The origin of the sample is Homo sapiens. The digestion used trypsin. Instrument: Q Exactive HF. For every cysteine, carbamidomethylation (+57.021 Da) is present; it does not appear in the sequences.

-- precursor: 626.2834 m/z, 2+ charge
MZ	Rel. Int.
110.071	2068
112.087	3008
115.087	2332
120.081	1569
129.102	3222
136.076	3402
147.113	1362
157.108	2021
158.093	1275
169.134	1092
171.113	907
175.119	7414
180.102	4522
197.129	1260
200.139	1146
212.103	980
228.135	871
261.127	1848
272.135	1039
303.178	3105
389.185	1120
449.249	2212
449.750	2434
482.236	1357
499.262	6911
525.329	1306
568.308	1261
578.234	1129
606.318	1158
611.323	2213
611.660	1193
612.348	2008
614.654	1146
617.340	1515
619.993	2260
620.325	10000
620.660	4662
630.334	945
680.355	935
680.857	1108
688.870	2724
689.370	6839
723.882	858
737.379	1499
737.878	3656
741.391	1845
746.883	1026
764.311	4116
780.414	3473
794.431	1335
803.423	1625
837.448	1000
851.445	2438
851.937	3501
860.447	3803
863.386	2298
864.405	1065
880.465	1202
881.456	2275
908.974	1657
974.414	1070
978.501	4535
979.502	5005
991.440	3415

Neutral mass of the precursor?
The neutral mass is 1250.552 Da, from (m/z − 1.00728) × 2.

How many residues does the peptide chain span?
The peptide is 9 residues long.

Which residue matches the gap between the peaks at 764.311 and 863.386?
The two peaks differ by 99.075; this matches valine (V), residue mass 99.068.

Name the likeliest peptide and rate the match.
LM(ox)QVWCDQR (0.99)

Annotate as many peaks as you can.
{"175.119": "y1", "303.178": "y2", "578.234": "y4", "764.311": "y5", "863.386": "y6", "991.440": "y7", "261.127": "b2", "389.185": "b3", "157.108": "y1-H2O", "158.093": "y1-NH3", "974.414": "y7-NH3", "197.129": "b2-CH4SO", "112.087": "immonium R-NH3"}

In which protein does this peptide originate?
Angiopoietin-related protein 2 (ANGPTL2, Q9UKU9), residues 302 to 310.

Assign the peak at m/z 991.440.
The ion y7 accounts for m/z 991.440: the last 7 residues (QVWCDQR), charge 1+.

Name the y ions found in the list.
y1, y2, y4, y5, y6 and y7.